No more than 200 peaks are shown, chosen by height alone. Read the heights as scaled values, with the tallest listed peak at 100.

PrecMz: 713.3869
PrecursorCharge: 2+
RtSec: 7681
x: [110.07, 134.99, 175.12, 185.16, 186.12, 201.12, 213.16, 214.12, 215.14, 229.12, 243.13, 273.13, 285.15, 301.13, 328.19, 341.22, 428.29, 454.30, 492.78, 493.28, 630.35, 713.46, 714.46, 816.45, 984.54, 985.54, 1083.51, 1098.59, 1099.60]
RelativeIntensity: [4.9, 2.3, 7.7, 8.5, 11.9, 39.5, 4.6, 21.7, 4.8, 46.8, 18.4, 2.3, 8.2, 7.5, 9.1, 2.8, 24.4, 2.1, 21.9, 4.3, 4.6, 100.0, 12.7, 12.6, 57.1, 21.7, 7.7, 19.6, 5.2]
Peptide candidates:
#1 DIVNPATQEVLAR, very likely
Chemical formula: C61H104N18O21
Calculated mass: 1424.7623 Da
Mass error: -2.2 ppm
Bonds covered: 5 of 12
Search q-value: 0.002
Protein: methylmalonate-semialdehyde dehydrogenase (CoA acylating) (mmsA-II, Q88E01)
Location: 33-45
Neutral mass: 1424.759 Da
Residues whose order the peaks leave open: D1-I2, P5-A6, T7-A12
Interpreted peaks: 175.12 y(1) | 185.16 internal-IV-CO | 186.12 internal-VN-CO | 201.12 a(2) | 213.16 internal-IV | 214.12 internal-VN | 229.12 b(2) | 328.19 b(3) | 492.78 y(9)(2+) | 493.28 y(9)(2+) 13C | 816.45 y(7) | 984.54 y(9) | 985.54 y(9) 13C | 1098.59 y(10)

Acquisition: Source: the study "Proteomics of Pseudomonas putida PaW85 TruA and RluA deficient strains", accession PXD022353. The biological material was derived from Pseudomonas putida KT2440. Recorded for this sample: strain: PaW85 (KT2440 isogenic); material: whole cells; genotype: truA deletion; medium: M9 glucose + casamino acids; time: mid-log phase. Proteins were cut into peptides with trypsin. The instrument was LTQ Orbitrap XL.